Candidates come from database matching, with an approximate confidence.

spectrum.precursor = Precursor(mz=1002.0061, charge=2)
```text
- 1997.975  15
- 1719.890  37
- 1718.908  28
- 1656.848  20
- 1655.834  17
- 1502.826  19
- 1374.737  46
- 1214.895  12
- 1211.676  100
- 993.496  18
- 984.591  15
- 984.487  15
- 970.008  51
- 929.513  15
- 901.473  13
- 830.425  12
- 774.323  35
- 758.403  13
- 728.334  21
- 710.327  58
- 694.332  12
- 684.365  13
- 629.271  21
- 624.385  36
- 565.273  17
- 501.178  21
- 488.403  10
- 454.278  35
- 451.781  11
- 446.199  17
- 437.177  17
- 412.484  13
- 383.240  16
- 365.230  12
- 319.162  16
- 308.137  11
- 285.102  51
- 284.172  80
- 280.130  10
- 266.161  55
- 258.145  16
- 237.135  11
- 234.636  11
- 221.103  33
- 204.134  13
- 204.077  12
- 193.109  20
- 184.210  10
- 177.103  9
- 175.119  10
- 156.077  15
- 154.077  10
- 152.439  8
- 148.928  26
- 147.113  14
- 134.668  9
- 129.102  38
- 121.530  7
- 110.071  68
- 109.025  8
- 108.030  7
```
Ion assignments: 1211.676: y11; 284.172: y2; 110.071: imm H; 266.161: y2-H2O; 970.008: precursor-CH4SO++; 285.102: b2; 1374.737: y12; 129.102: y1-H2O; 624.385: y6; 454.278: y4; 774.323: b6-H2O; 221.103: b2-CH4SO; 1718.908: y15; 728.334: b6-CH4SO; 629.271: b5; 501.178: b4; 1656.848: b15-CH4SO 13C; 1502.826: y13; 993.496: precursor-NH3++; 1655.834: b15-CH4SO; 437.177: b4-CH4SO; 565.273: b5-CH4SO; 258.145: internal-EK; 383.240: y3; 147.113: y1; 365.230: y3-H2O; 237.135: internal-VH; 308.137: b3-CH4SO
Assignment: HM[Oxidation]SEKYPETFIGIAVHK
Probability correct: 0.99
Competing matches: none found
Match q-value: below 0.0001
Order not fixed by the main ion series: H1-M2, S3-E4, P7-I11, G12-I13

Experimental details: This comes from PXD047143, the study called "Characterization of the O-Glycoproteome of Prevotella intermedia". This one is from Prevotella intermedia ATCC 25611 = DSM 20706. Sample details: strain: ATCC 25611. Peptides were produced with trypsin as the protease. Which instrument? Orbitrap Fusion Lumos.